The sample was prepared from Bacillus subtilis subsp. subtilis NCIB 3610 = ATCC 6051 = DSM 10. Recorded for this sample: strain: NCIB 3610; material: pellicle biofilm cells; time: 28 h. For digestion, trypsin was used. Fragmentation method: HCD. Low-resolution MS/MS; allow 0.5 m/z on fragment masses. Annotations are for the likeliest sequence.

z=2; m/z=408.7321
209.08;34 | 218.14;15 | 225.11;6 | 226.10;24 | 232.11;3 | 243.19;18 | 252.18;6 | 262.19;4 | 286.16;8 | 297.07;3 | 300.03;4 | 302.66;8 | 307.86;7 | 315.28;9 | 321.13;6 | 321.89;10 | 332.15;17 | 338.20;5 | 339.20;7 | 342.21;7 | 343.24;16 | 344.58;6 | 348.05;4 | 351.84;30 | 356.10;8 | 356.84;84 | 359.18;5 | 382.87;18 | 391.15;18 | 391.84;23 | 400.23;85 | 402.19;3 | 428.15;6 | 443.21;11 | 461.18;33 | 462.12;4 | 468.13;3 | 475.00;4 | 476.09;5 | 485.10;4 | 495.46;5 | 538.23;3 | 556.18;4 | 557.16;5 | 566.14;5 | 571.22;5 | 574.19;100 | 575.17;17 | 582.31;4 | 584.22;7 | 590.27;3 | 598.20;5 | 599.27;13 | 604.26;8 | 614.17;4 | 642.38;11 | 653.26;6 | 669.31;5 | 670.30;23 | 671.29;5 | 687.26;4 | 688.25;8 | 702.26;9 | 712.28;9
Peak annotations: 218.14 -> y(2) +AK; 332.15 -> y(3) +N; 461.18 -> y(4) +E; 574.19 -> y(5) +L; 702.26 -> y(6) +K; 351.84 -> y(6)^2+; 243.19 -> b(2) +NK; 356.10 -> b(3) +L; 599.27 -> b(5) +EN; 670.30 -> b(6) +A; 443.21 -> y(4)-H2O; 225.11 -> b(2)-H2O; 226.10 -> b(2)-NH3; 338.20 -> b(3)-H2O; 339.20 -> b(3)-NH3; 582.31 -> b(5)-NH3; 653.26 -> b(6)-NH3; 462.12 -> y(4) isotope; 575.17 -> y(5) isotope; 671.29 -> b(6) isotope
Likeliest peptide: NKLENAK 0.99
Calculated mass: 815.4501 Da | Mass error: -0.6 ppm | Intensity explained: 42% | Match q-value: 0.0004 | From protein: 5'-methylthioadenosine/S-adenosylhomocysteine nucleosidase (mtnN, O32028) | Protein's organism: Bacillus subtilis | Order not fixed by the main ion series: none